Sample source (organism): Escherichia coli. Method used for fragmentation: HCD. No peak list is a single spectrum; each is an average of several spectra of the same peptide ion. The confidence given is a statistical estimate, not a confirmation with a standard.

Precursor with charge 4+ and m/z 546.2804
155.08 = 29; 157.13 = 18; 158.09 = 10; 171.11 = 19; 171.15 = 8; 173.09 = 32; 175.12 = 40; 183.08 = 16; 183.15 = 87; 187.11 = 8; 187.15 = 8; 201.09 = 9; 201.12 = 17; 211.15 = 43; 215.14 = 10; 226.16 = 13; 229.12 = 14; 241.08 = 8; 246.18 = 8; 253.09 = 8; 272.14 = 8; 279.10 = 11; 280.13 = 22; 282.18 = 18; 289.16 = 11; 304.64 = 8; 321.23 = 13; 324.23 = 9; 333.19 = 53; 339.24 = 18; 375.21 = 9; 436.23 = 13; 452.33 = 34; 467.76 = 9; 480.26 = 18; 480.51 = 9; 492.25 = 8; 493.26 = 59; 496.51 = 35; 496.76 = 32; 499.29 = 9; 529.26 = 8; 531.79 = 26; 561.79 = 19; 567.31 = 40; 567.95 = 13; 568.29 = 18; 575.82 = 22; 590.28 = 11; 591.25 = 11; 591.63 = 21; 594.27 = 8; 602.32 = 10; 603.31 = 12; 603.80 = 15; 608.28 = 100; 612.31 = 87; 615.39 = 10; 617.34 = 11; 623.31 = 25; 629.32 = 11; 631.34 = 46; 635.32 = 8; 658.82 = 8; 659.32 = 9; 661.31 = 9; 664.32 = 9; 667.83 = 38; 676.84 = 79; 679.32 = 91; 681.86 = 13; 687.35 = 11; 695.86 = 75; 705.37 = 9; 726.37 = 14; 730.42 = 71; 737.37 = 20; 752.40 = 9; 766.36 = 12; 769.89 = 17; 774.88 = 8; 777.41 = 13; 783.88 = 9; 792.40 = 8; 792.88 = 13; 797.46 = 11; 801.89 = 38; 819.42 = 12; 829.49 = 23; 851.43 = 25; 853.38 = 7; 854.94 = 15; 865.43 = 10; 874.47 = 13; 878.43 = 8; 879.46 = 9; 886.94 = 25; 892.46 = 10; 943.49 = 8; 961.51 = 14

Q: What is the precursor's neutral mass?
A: A neutral mass of 2181.092 Da follows from (m/z − 1.00728) × 4.

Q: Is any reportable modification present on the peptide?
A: Yes (deamidation on N16).

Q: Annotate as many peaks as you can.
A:
* 175.12 = y1 +R
* 289.16 = y2 +N
* 436.23 = y3 +F
* 493.26 = y4 +G
* 608.28 = y5 +N(deam)
* 304.64 = y5 2+
* 679.32 = y6 +A
* 792.40 = y7 +L
* 499.29 = b5
* 797.46 = b8 +NAI
* 467.76 = b9 2+ +H
* 531.79 = b10 2+ +Q
* 567.31 = b11 2+ +A
* 631.34 = b12 2+ +Q
* 695.86 = b13 2+ +E
* 752.40 = b14 2+ +L
* 158.09 = y1-NH3
* 272.14 = y2-NH3
* 591.25 = y5-NH3
* 687.35 = b13-NH3 2+
* 865.43 = b17-NH3 2+

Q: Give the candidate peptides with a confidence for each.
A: KAAIDNAIHQAQELAN(deam)GFNR (prob. 0.99)

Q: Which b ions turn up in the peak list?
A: b5, b8, b9, b10, b11, b12, b13 and b14.

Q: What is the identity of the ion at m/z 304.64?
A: m/z 304.64: y5 2+, the last 5 residues (NGFNR), charge 2+.

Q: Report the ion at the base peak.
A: m/z 608.28 is assigned as y5, that is, the last 5 residues (NGFNR), charge 1+.